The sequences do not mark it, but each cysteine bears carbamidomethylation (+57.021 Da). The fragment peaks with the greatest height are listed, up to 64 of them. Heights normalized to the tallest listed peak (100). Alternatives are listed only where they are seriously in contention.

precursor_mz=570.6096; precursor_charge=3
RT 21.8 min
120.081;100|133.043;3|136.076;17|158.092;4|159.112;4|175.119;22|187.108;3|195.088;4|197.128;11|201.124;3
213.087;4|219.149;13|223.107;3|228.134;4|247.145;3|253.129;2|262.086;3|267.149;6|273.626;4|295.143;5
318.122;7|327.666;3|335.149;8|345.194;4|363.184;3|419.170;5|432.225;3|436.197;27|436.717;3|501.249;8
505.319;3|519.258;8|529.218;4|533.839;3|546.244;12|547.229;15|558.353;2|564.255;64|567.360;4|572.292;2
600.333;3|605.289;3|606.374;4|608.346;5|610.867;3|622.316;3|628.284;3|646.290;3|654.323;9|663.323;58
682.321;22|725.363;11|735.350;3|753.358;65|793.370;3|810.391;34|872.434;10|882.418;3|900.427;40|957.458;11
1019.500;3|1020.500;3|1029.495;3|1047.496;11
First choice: GK[Dimethyl]MSSYAFFVQTCR (prob. 85%); alternatively another sequence or form (prob. 15%)
Intensity explained: 89%
Bond coverage: 11 of 13
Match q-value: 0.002
Residues whose order the peaks leave open: G1-M3
Peak annotations: 120.081 -> imm F, 753.358 -> b7, 564.255 -> y4, 663.323 -> y5, 900.427 -> b8, 810.391 -> y6, 436.197 -> y3, 682.321 -> b6, 175.119 -> y1, 136.076 -> imm Y, 547.229 -> y4-NH3, 219.149 -> int FV-CO, 546.244 -> y4-H2O, 725.363 -> a7, 1047.496 -> b9, 957.458 -> y7, 197.128 -> b2-NH3, 872.434 -> a8, 654.323 -> a6, 501.249 -> b5-H2O, 335.149 -> y2, 519.258 -> b5, 318.122 -> y2-NH3, 267.149 -> int FF-CO, 419.170 -> y3-NH3, 295.143 -> int FF, 273.626 -> y4-H2O++, 158.092 -> y1-NH3, 228.134 -> int VQ, 345.194 -> b3, 735.350 -> b7-H2O, 262.086 -> int TC, 432.225 -> b4, 646.290 -> y5-NH3, 793.370 -> y6-NH3, 247.145 -> int FV, 1020.500 -> a9 M+1, 133.043 -> imm C(cam), 1019.500 -> a9, 882.418 -> b8-H2O

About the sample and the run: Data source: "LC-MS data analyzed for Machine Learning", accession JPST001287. Taxon: Mus musculus. Experimental condition: strain: C57BL/6; material: liver; health: healthy adult male; extract: tryptic and Lys-C peptides; mix: light and heavy dimethyl-labelled liver digest 1:1. Protein cleavage by trypsin. The instrument in this experiment was Q Exactive.